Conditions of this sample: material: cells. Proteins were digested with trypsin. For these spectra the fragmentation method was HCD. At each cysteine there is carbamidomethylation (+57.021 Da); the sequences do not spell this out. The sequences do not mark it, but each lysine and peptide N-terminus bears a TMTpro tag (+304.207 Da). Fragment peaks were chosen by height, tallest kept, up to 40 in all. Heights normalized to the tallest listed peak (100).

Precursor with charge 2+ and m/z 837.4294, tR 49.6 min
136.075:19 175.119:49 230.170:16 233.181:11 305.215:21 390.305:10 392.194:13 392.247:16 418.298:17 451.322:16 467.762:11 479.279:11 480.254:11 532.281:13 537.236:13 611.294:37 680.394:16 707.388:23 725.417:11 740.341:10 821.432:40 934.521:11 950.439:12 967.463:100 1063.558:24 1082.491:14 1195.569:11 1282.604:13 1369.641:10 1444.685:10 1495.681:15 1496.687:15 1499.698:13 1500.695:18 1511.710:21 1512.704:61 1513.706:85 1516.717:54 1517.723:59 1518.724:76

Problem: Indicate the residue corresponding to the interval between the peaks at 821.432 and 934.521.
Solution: The separation is 113.089, consistent with leucine or isoleucine (L/I) at residue mass 113.084.

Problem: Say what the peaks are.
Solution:
ion	m/z
imm. Y	136.08
y1	175.12
cleaved tag	305.22
y3-NH3	392.19
b1	392.25
b2	479.28
y4	480.25
y5	611.29
b4	707.39
y6	740.34
b5	821.43
b6	934.52
y8-NH3	950.44
y8	967.46
b7	1063.56
y9	1082.49
y10	1195.57
y11	1282.60

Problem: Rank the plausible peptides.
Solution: SSLDNIEMAYAR
Chance of being right: 99%